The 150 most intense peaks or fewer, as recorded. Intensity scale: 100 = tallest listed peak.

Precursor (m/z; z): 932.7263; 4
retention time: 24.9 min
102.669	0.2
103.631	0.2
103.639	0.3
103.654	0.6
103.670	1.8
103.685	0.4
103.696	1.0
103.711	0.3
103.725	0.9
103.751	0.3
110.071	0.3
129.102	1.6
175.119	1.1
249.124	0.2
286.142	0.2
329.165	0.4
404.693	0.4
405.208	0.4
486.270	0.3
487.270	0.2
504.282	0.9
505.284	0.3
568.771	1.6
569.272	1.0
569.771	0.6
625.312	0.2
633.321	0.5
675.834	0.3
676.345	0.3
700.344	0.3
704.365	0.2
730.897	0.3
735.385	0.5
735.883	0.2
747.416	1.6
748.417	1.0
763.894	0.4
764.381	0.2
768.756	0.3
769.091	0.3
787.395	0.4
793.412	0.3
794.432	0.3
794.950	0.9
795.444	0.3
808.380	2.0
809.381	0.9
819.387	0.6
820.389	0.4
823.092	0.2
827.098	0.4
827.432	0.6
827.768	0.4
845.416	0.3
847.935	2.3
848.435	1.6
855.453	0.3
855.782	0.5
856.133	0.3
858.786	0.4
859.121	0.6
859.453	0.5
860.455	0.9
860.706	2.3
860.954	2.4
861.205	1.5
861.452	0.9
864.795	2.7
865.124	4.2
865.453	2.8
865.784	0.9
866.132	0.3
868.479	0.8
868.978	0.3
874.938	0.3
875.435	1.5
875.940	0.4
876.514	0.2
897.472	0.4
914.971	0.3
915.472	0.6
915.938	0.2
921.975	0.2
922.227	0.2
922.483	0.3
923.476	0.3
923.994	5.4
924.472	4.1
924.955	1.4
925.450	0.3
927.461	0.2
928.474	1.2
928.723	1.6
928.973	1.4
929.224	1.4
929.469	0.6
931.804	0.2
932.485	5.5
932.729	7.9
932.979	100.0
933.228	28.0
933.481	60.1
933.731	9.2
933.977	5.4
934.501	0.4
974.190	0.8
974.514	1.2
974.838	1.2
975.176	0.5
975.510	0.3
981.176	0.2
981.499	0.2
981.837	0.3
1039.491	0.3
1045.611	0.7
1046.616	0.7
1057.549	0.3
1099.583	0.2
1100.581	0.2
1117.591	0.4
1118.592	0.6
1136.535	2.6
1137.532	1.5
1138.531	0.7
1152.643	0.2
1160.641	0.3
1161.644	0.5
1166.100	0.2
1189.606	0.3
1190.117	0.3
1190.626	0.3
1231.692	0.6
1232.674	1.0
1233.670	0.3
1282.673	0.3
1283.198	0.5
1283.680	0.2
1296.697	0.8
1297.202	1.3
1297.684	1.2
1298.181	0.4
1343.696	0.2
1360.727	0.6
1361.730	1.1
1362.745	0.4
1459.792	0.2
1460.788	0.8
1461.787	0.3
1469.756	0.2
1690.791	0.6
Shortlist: {"SSDIRLDALQYHSQPRPGKVETLPCKPC(+71.04)FSQR": 0.35}
Peaks accounted for: 175.12 [y1], 808.38 [y6], 404.69 [y6 2+], 1039.49 [y8], 1136.54 [y9], 568.77 [y9 2+], 625.31 [y10 2+], 675.83 [y11 2+], 1057.55 [y18 2+], 981.18 [y25 3+], 860.46 [y29 4+], 787.40 [b7], 486.27 [b9 2+], 1099.58 [b10], 700.34 [b12 2+], 1189.61 [b21 2+], 793.41 [b21 3+], 827.10 [b22 3+], 1296.70 [b23 2+], 864.80 [b23 3+], 1460.79 [b26 2+], 974.19 [b26 3+], 845.42 [y14-NH3 2+], 921.98 [y16-H2O 2+], 922.48 [y16-NH3 2+], 928.47 [precursor-NH3 4+], 932.73 [precursor 4+], 329.17 [PCK internal], 110.07 [imm(H)], 569.27 [y9 2+ 13C], 569.77 [y9 2+ 13C2], 809.38 [y6 13C], 827.43 [b22 3+ 13C], 827.77 [b22 3+ 13C2], 860.71 [y29 4+ 13C], 860.95 [y29 4+ 13C2], 861.21 [y29 4+ 13C3], 865.12 [b23 3+ 13C], 865.45 [b23 3+ 13C2], 865.78 [b23 3+ 13C3], 928.72 [precursor-NH3 4+ 13C], 928.97 [precursor-NH3 4+ 13C2], 929.22 [precursor-NH3 4+ 13C3], 1100.58 [b10 13C], 1137.53 [y9 13C], 1138.53 [y9 13C2], 1190.12 [b21 2+ 13C], 1190.63 [b21 2+ 13C2], 1297.20 [b23 2+ 13C]

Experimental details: The analysed material came from Akkermansia muciniphila ATCC BAA-835. The sample: strain: MucT (ATCC BAA-835); material: cells; medium: basal medium; treatment: vehicle control; time: 12 h. Digestion protease: trypsin. Instrument: Orbitrap Exploris 480, HCD.